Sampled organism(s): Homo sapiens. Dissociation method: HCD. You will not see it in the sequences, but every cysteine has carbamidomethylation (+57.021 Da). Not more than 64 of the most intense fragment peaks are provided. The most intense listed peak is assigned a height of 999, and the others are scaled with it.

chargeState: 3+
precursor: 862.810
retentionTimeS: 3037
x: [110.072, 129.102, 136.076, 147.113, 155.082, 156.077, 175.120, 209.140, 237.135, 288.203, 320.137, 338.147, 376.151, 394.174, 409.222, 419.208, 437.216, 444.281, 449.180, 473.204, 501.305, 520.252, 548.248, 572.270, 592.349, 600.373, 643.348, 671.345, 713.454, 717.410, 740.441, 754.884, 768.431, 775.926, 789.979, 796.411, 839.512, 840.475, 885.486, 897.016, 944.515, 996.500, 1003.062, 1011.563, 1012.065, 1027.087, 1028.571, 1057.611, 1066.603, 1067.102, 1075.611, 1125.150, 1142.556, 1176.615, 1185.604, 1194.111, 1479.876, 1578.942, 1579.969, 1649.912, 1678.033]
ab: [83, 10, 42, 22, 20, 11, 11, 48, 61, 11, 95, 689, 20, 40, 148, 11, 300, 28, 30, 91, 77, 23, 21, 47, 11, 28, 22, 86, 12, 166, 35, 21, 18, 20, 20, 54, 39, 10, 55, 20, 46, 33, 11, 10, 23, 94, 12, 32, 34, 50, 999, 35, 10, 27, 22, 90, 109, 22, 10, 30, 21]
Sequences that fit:
* AEHVPPYDVVPSMRPVVLVGPSLK [99%]
PTMs: none
Chemical formula: C119H192N30O32S
Monoisotopic mass: 2585.4040 Da
Bonds covered: 12 of 23
From protein: Voltage-dependent L-type calcium channel subunit beta-3 (CACNB3, P54284)
Protein positions: 165-188
Protein's organism: Homo sapiens
Precursor neutral mass: 2585.408 Da
Peak assignments:
H immonium 110.072
y1-H2O 129.102
Y immonium 136.076
y1 147.113
int(GP) 155.082
int(HV-CO) 209.140
int(HV) 237.135
b3-H2O 320.137
b3 338.147
int(PYD) 376.151
a4 409.222
b4-H2O 419.208
b4 437.216
y4 444.281
int(PPYD) 473.204
y5 501.305
int(PPYDV) 572.270
y6 600.373
int(PPYDVV) 671.345
y7 713.454
y14²⁺ 740.441
y15²⁺ 789.979
y16²⁺ 839.512
y17²⁺ 897.016
y19²⁺ 1027.087
y20-H2O²⁺ 1066.603
y20-NH3²⁺ 1067.102
y20²⁺ 1075.611
y21²⁺ 1125.150
y14 1479.876
y15 1578.942
y16 1678.033